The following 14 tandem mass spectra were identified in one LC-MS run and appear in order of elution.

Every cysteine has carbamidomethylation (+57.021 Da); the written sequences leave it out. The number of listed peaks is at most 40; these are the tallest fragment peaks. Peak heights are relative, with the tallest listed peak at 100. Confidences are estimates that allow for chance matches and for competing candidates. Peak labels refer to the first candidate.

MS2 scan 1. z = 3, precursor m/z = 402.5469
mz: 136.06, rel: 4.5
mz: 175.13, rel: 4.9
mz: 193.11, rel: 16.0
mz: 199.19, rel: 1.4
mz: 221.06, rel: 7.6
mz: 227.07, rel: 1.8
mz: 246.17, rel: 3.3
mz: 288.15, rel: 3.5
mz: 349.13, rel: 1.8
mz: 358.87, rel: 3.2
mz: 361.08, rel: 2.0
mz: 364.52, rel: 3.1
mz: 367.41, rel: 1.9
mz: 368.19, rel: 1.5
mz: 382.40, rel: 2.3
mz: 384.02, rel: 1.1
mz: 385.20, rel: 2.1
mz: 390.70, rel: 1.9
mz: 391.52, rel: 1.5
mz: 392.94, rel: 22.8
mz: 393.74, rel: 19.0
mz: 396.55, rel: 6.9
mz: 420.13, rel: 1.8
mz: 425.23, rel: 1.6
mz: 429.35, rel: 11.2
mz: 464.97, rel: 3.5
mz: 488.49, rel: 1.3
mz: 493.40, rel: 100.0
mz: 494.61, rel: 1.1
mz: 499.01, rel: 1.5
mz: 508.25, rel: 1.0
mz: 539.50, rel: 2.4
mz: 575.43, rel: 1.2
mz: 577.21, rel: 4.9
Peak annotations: 429.35 (y8++), 493.40 (y10++ +GA), 221.06 (b2 +GY), 193.11 (a2), 136.06 (imm. Y)
Leading candidate: GYGAAGRPESIK
How sure: probable, 90%
Other contenders: none
Backbone bonds with an ion: 2 of 11
Organism: Trypanosoma brucei

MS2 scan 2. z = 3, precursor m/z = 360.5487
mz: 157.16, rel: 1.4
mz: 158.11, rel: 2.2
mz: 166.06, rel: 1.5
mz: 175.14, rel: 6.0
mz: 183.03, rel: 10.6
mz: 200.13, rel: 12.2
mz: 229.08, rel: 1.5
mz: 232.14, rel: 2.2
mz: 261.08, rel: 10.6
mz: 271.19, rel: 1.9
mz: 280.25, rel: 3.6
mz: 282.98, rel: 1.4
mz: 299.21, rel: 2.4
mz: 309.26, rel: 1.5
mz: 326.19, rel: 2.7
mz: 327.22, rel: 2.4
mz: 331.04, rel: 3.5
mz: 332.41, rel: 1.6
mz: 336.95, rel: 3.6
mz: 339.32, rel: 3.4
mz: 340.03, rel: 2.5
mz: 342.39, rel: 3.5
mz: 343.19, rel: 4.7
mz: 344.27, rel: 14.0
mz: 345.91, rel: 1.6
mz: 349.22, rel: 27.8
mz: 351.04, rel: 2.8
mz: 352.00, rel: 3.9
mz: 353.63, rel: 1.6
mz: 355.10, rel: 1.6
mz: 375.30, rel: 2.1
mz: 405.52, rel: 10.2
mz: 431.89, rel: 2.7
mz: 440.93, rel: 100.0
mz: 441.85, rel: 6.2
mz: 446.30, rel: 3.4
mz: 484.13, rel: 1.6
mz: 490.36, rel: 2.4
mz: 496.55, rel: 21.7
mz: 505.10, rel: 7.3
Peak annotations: 175.14 (y1 +R), 375.30 (y3 +SL), 446.30 (y4 +A), 280.25 (y5++ +I), 405.52 (y7++ +LH), 440.93 (y8++ +A), 200.13 (b2 +AQ), 261.08 (b5++ +ALH), 183.03 (b2-NH3), 344.27 (b7-H2O++)
Leading candidate: AQALHIASLR
How sure: secure, 99%
Other contenders: none
Backbone bonds with an ion: 6 of 9
Organism: Trypanosoma brucei

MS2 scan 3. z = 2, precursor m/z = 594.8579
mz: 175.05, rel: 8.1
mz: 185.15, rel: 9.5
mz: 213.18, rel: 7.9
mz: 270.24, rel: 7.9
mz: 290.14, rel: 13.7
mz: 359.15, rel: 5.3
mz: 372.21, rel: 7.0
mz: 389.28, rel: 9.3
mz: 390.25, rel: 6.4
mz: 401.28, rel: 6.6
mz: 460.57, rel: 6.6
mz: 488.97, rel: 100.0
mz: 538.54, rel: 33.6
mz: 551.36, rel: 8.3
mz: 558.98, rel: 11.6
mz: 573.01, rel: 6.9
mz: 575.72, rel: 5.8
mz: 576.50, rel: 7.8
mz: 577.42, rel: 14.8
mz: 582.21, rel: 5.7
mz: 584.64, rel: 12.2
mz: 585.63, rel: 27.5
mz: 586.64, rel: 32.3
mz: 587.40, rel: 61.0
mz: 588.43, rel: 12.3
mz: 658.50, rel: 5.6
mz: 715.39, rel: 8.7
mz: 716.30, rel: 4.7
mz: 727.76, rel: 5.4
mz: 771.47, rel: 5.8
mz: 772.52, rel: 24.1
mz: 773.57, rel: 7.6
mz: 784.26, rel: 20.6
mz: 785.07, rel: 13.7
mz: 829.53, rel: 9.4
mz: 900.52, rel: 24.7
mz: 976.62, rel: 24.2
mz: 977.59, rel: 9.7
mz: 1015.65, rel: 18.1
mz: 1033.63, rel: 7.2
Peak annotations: 175.05 (y1 +R), 587.40 (y5), 715.39 (y6 +K), 772.52 (y7 +G), 460.57 (y8++ +F), 976.62 (y9 +G), 488.97 (y9++), 538.54 (y10++ +V), 213.18 (b2 +IV), 270.24 (b3 +G), 359.15 (y3-H2O), 185.15 (a2), 389.28 (a4), 588.43 (y5 isotope), 716.30 (y6 isotope), 773.57 (y7 isotope), 977.59 (y9 isotope)
Leading candidate: IVGFGKPLTTR
How sure: secure, 99%
Other contenders: none
Backbone bonds with an ion: 7 of 10
Organism: Trypanosoma brucei

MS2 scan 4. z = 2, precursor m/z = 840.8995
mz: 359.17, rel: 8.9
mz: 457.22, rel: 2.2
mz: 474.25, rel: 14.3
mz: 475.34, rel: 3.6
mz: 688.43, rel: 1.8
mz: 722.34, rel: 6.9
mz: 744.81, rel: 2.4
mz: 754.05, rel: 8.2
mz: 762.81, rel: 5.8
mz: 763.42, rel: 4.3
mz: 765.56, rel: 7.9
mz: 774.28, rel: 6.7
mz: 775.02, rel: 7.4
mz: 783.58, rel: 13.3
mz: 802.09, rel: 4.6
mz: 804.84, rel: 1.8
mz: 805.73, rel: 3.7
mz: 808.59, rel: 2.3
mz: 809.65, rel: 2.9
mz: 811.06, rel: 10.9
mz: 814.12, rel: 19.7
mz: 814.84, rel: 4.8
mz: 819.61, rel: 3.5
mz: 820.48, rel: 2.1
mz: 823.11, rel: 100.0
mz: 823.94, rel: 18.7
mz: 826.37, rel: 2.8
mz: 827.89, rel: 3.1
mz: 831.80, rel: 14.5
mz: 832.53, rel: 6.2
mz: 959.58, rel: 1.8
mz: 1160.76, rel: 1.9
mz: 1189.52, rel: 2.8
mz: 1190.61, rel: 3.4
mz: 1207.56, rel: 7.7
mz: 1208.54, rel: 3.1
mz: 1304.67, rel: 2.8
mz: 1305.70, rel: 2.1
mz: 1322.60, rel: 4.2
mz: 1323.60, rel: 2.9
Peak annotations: 359.17 (y3 +ALR), 474.25 (y4 +D), 688.43 (y6 +VD), 959.58 (y8 +DR), 783.58 (y13++), 722.34 (b6), 1207.56 (b10), 1322.60 (b11 +D), 754.05 (b13++ +AL), 457.22 (y4-NH3), 1189.52 (b10-H2O), 1190.61 (b10-NH3), 1304.67 (b11-H2O), 831.80 (precursor-H2O++), 475.34 (y4 isotope), 1208.54 (b10 isotope), 1323.60 (b11 isotope)
Leading candidate: DASRYEDRVDDALR
How sure: probable, 90%
Other contenders: none
Backbone bonds with an ion: 6 of 13
Organism: Trypanosoma brucei

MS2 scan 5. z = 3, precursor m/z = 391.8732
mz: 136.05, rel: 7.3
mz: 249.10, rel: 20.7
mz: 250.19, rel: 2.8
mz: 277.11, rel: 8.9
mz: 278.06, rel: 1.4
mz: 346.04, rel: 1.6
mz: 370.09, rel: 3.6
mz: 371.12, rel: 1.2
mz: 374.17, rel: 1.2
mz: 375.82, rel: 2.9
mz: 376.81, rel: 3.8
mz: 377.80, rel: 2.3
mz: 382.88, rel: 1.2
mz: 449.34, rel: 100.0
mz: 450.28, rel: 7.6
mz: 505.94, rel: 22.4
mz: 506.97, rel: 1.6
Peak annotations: 375.82 (y6++), 449.34 (y7++ +F), 505.94 (y8++ +L), 277.11 (b2 +YL), 249.10 (a2)
Leading candidate: YLFNFGERK
How sure: probable, 90%
Other contenders: none
Backbone bonds with an ion: 3 of 8
Organism: Trypanosoma brucei

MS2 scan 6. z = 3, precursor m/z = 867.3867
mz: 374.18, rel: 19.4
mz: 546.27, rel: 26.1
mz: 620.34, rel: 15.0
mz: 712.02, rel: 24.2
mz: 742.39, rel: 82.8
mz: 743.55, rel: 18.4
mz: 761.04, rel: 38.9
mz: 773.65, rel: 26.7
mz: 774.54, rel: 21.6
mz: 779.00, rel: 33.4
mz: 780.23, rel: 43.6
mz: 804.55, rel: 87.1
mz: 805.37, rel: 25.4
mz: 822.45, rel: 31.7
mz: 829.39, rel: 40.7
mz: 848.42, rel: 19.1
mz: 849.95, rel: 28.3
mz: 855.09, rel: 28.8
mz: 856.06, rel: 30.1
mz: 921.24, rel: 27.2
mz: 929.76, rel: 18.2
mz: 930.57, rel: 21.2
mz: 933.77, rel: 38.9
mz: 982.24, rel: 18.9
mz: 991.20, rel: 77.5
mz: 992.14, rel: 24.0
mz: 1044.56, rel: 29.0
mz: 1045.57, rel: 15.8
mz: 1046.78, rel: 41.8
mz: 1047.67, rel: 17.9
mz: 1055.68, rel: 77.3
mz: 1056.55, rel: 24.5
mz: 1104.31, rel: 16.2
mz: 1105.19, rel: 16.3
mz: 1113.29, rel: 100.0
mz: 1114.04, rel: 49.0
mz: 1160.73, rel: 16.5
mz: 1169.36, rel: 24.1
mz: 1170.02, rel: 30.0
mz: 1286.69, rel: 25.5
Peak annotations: 374.18 (y4), 546.27 (y6 +GD), 742.39 (y8 +PV), 829.39 (y9 +S), 1044.56 (y11 +TN), 712.02 (y14++ +HIQ), 804.55 (y16++ +GQ), 933.77 (y18++ +EE), 991.20 (y19++ +D), 1055.68 (y20++ +E), 1113.29 (y21++ +D), 780.23 (y22+++ +L), 620.34 (b5), 779.00 (b13++), 929.76 (b16++ +TNS), 1105.19 (b20-H2O++), 743.55 (y8 isotope), 1045.57 (y11 isotope)
Leading candidate: FDLDEDEEGQHIQTNSPVGDAGAR
How sure: secure, 99%
Other contenders: none
Backbone bonds with an ion: 12 of 23
Organism: Trypanosoma brucei

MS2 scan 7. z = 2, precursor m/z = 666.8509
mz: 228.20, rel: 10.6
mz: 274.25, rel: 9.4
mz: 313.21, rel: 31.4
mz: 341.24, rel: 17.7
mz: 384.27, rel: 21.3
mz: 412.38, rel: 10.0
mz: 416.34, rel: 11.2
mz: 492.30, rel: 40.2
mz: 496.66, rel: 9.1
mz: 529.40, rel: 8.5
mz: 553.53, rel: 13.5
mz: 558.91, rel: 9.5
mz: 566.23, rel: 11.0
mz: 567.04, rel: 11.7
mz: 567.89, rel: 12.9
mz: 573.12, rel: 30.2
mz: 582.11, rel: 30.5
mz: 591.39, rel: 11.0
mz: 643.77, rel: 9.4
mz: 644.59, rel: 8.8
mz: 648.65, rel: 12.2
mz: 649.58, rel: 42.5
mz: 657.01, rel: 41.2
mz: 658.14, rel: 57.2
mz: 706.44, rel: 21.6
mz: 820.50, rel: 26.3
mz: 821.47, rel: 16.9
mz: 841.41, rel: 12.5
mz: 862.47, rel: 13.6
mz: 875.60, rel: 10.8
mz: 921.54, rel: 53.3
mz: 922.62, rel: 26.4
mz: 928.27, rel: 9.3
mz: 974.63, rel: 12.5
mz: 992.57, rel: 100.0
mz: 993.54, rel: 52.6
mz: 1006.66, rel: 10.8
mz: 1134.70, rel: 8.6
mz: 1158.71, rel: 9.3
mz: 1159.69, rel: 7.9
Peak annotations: 274.25 (y2 +VR), 492.30 (y4 +SM), 591.39 (y5 +V), 706.44 (y6 +D), 820.50 (y7 +N), 921.54 (y8 +T), 992.57 (y9 +A), 553.53 (y10++ +I), 582.11 (y11++ +G), 228.20 (b3 +GIG), 341.24 (b4 +I), 412.38 (b5 +A), 841.41 (b9), 1158.71 (b12 +SMV), 974.63 (y9-H2O), 313.21 (a4), 384.27 (a5), 658.14 (precursor-H2O++), 821.47 (y7 isotope), 922.62 (y8 isotope), 993.54 (y9 isotope), 1159.69 (b12 isotope)
Leading candidate: GIGIATNDVSMVR
How sure: secure, 99%
Other contenders: none
Backbone bonds with an ion: 10 of 12
Organism: Trypanosoma brucei

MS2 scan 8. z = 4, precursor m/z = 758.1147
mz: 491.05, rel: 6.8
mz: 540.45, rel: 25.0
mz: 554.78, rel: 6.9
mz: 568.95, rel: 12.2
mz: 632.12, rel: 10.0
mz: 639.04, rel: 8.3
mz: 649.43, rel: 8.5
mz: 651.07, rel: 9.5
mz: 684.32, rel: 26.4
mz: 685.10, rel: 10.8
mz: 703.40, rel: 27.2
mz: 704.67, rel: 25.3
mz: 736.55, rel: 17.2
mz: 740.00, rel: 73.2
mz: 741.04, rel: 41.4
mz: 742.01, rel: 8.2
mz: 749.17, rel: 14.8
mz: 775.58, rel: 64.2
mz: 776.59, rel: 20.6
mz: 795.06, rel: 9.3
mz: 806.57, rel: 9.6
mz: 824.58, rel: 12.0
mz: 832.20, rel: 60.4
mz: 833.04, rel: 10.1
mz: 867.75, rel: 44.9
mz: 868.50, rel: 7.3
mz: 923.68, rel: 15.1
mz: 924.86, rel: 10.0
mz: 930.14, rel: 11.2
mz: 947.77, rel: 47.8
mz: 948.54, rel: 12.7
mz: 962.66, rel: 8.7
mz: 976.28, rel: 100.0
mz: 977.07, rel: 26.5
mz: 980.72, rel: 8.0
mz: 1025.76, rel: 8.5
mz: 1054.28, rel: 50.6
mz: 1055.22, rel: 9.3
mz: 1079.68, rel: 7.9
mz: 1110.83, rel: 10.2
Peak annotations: 740.00 (y13++), 775.58 (y14++ +A), 832.20 (y15++ +L), 867.75 (y16++ +A), 947.77 (y17++ +C), 632.12 (y17+++), 976.28 (y18++ +G), 651.07 (y18+++), 1025.76 (y19++ +V), 1054.28 (y20++ +G), 824.58 (b7), 980.72 (b9 +VG), 491.05 (b9++), 1079.68 (b10 +V), 540.45 (b10++), 568.95 (b11++ +G), 684.32 (b13++ or y19+++), 703.40 (y6-NH3 or y20+++), 923.68 (b8 or y26-H2O+++)
Leading candidate: ENIRPDVVGVGCALAACADANRSEEVEK
How sure: probable, 90%
Other contenders: none
Backbone bonds with an ion: 9 of 27
Organism: Trypanosoma brucei

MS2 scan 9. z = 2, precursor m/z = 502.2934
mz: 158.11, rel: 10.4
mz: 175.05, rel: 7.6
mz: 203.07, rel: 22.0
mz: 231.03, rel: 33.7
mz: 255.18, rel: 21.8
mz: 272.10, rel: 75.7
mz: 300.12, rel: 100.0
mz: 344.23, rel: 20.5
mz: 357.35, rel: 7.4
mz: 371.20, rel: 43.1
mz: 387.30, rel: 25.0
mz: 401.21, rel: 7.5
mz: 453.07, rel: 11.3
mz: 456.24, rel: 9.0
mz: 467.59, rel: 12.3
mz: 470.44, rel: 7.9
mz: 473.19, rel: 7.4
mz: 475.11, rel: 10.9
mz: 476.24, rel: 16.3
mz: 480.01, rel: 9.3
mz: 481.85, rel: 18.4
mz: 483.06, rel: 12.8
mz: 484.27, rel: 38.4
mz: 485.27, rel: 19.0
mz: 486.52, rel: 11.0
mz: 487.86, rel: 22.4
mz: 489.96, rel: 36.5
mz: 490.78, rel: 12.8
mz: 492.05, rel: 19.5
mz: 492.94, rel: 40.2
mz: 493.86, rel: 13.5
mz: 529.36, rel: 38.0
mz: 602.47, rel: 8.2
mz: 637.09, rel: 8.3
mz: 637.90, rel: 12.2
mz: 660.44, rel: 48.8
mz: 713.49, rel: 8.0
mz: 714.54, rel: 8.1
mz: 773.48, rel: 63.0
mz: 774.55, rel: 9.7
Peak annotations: 175.05 (y1 +R), 401.21 (y3 +IL), 529.36 (y5 +GA), 660.44 (y6 +M), 773.48 (y7 +I), 387.30 (y7++), 231.03 (b2 +MV), 344.23 (b3 +I), 475.11 (b4 +M), 158.11 (y1-NH3), 203.07 (a2), 492.94 (precursor-H2O++), 774.55 (y7 isotope)
Leading candidate: MVIMGAILR
How sure: secure, 99%
Other contenders: none
Backbone bonds with an ion: 5 of 8
Organism: Trypanosoma brucei

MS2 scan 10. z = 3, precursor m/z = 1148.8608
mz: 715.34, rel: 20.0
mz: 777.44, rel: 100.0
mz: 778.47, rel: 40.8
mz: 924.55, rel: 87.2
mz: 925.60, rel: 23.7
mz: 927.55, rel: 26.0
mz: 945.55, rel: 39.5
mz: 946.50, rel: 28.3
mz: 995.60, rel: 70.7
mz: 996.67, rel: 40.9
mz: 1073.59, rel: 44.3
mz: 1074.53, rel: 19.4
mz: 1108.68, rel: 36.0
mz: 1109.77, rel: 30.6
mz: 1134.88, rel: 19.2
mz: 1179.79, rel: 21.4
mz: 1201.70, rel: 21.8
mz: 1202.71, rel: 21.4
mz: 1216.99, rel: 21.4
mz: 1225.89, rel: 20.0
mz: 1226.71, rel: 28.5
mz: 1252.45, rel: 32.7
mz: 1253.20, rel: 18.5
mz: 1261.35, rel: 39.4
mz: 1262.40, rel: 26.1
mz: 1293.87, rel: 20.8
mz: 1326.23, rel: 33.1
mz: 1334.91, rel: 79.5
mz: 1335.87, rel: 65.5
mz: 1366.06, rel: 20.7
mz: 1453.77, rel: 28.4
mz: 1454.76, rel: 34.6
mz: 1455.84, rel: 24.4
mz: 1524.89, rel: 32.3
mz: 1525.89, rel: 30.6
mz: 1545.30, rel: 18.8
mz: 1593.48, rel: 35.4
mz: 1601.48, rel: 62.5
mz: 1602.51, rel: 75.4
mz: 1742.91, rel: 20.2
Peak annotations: 777.44 (y6), 924.55 (y7 +F), 995.60 (y8 +A), 1108.68 (y9 +L), 1179.79 (y10 +A), 1293.87 (y11 +N), 1453.77 (y12 +C), 1524.89 (y13 +A), 1742.91 (y15 +SM), 1366.06 (y24++), 715.34 (b5), 945.55 (b7 +TE), 1073.59 (b8 +Q), 1201.70 (b9 +K), 1225.89 (b21++), 1261.35 (b22++ +A), 1334.91 (b23++ +F), 1601.48 (b27++), 927.55 (b7-H2O), 778.47 (y6 isotope), 925.60 (y7 isotope), 946.50 (b7 isotope), 1074.53 (b8 isotope), 1109.77 (y9 isotope), 1525.89 (y13 isotope)
Leading candidate: ERNWETEQKGEESVSMACNALAFPYCIPK
How sure: secure, 99%
Other contenders: none
Backbone bonds with an ion: 14 of 28
Organism: Trypanosoma brucei

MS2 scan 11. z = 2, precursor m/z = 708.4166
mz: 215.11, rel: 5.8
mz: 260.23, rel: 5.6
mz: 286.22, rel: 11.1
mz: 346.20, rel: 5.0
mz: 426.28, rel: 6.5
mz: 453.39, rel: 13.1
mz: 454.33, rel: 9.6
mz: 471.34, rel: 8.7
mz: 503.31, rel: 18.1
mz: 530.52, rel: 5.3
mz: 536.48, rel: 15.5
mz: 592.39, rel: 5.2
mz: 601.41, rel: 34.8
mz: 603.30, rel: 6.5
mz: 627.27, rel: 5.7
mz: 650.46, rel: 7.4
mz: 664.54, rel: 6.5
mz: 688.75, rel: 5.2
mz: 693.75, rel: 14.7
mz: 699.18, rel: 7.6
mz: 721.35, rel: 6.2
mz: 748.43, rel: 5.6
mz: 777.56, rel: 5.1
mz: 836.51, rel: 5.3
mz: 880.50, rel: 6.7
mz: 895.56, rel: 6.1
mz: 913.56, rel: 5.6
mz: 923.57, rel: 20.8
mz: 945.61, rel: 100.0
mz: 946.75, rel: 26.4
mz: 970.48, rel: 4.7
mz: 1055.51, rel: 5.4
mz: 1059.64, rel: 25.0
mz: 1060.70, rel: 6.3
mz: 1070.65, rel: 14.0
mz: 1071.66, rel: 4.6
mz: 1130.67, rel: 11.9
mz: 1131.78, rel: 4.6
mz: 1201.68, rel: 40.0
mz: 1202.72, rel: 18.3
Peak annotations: 260.23 (y2 +LK), 536.48 (y4 +YL), 664.54 (y5 +Q), 777.56 (y6 +L), 945.61 (y8 +PA), 1059.64 (y9 +N), 530.52 (y9++), 1130.67 (y10 +A), 1201.68 (y11 +A), 601.41 (y11++), 215.11 (b2 +TI), 286.22 (b3 +A), 471.34 (b5 +AN), 880.50 (b9), 453.39 (b5-H2O), 946.75 (y8 isotope), 1060.70 (y9 isotope), 1131.78 (y10 isotope), 1202.72 (y11 isotope)
Leading candidate: TIAANPALQYLLK
How sure: secure, 99%
Other contenders: none
Backbone bonds with an ion: 8 of 12
Organism: Trypanosoma brucei

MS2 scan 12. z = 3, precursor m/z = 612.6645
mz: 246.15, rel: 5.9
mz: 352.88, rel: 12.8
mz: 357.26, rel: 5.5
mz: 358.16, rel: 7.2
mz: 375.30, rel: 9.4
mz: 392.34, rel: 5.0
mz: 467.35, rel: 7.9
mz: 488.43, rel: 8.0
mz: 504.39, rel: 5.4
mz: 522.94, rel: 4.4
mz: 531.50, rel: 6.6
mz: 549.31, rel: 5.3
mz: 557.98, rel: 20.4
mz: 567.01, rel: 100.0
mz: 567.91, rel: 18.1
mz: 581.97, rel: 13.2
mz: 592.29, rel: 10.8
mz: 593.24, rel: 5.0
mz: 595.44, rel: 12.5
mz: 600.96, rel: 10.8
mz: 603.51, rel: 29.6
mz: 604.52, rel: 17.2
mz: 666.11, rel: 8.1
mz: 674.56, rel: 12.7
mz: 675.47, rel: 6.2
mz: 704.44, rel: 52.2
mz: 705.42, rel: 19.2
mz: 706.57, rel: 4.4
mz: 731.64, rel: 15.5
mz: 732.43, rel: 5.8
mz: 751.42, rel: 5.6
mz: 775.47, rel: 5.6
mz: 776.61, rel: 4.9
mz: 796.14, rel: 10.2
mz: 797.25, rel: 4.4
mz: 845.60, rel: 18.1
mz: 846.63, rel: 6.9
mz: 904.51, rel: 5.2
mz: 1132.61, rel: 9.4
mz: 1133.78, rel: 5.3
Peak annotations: 246.15 (y2 +VK), 375.30 (y3 +E), 488.43 (y4 +L), 674.56 (y5 +W), 775.47 (y6 +T), 904.51 (y7 +E), 1132.61 (y9 +PM), 567.01 (y9++), 504.39 (b4), 603.51 (b5 +V), 704.44 (b6 +T), 352.88 (b6++), 531.50 (b9++ +PME), 581.97 (b10++ +T), 796.14 (b13++ +WLE), 845.60 (b14++ +V), 557.98 (y9-H2O++), 392.34 (b7-H2O++), 666.11 (b11-H2O++), 731.64 (b12++ or y12-H2O++), 675.47 (y5 isotope), 705.42 (b6 isotope), 1133.78 (y9 isotope)
Leading candidate: RSLFVTPMETWLEVK
How sure: secure, 99%
Other contenders: none
Backbone bonds with an ion: 10 of 14
Organism: Trypanosoma brucei

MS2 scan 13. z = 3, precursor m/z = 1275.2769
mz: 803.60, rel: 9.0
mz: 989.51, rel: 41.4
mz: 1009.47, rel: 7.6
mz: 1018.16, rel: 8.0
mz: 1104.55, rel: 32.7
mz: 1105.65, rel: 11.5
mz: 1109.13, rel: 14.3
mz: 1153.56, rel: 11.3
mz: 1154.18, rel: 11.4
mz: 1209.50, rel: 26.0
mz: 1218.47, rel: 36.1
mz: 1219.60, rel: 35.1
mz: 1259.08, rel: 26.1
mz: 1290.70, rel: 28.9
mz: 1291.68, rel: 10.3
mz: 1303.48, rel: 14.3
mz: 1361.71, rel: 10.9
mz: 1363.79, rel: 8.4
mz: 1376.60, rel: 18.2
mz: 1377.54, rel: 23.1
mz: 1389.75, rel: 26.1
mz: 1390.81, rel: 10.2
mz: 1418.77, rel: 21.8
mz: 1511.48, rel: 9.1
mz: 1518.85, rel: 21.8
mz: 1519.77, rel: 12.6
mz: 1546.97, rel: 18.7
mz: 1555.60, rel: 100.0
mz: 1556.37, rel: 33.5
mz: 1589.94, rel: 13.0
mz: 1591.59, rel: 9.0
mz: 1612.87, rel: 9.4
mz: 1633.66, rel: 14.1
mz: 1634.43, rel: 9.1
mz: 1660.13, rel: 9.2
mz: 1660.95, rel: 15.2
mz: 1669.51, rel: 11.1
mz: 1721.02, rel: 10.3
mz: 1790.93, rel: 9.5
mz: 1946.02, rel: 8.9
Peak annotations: 803.60 (y7), 989.51 (y9 +GE), 1104.55 (y10 +D), 1290.70 (y12 +AD), 1389.75 (y13 +V), 1518.85 (y14 +E), 1589.94 (y15 +A), 1660.95 (y16 +A), 1376.60 (y25++), 1555.60 (y28++ +PFL), 1633.66 (y30++ +GV), 1018.16 (b18++), 1153.56 (b21++ +EAA), 1218.47 (b22++ +E), 1303.48 (b24++ +VA), 1511.48 (b28++), 1790.93 (b16-H2O), 1109.13 (b20-H2O++), 1660.13 (b31-H2O++), 1209.50 (y22++ or b22-H2O++), 1105.65 (y10 isotope), 1291.68 (y12 isotope), 1390.81 (y13 isotope), 1519.77 (y14 isotope)
Leading candidate: EQDADGVPFLPHTYTHLLEAAEVADDGEMALELAR
How sure: probable, 90%
Other contenders: none
Backbone bonds with an ion: 13 of 34
Organism: Trypanosoma brucei

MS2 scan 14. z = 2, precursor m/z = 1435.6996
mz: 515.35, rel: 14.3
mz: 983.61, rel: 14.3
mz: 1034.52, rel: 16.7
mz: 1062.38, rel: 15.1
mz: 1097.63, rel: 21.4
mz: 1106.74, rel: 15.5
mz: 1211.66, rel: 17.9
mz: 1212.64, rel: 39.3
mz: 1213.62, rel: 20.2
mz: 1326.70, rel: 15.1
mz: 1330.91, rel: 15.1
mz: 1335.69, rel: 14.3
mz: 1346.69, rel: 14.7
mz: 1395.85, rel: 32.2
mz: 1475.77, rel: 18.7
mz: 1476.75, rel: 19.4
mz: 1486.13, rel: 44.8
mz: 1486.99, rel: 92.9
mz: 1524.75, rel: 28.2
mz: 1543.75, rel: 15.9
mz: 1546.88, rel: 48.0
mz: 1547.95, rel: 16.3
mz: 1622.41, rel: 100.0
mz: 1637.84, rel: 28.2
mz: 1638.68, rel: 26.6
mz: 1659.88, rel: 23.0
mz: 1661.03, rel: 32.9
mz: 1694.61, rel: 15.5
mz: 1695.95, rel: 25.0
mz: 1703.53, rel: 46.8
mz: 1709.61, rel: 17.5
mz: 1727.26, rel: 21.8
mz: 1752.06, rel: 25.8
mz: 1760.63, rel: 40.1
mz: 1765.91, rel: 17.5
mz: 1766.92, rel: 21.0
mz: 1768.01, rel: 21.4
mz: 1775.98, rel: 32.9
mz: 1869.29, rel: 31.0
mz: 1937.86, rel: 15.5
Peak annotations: 515.35 (y5), 1034.52 (y9), 1346.69 (y13), 1475.77 (y14 +E), 1546.88 (y15 +A), 1659.88 (y16 +L), 983.61 (b8), 1211.66 (b10 +LD), 1395.85 (b12 +LA), 1524.75 (b13 +E), 1765.91 (b16 +GLA), 1476.75 (y14 isotope), 1547.95 (y15 isotope), 1766.92 (b16 isotope)
Leading candidate: HNCTLDELLDLAEGLAACEMVPSALK
How sure: probable, 90%
Other contenders: none
Backbone bonds with an ion: 8 of 25
Organism: Trypanosoma brucei

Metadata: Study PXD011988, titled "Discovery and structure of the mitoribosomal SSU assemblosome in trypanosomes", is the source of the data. Source organism: Trypanosoma brucei brucei TREU927. Affinity-purified small subunit assembly intermediate of the Trypanosoma brucei mitochondrial ribosome was analysed by LC-MS/MS to inventory mitoribosomal proteins and maturation factors. The inventory supported a cryo-EM structure. No comparison groups are designed. Sample conditions: strain: TREU927; material: affinity-purified mitoribosomal small subunit assembly intermediate. The proteins had been digested by trypsin. Mass spectrometer: LTQ Orbitrap Elite. The fragment scans are low resolution (about ±0.5 m/z).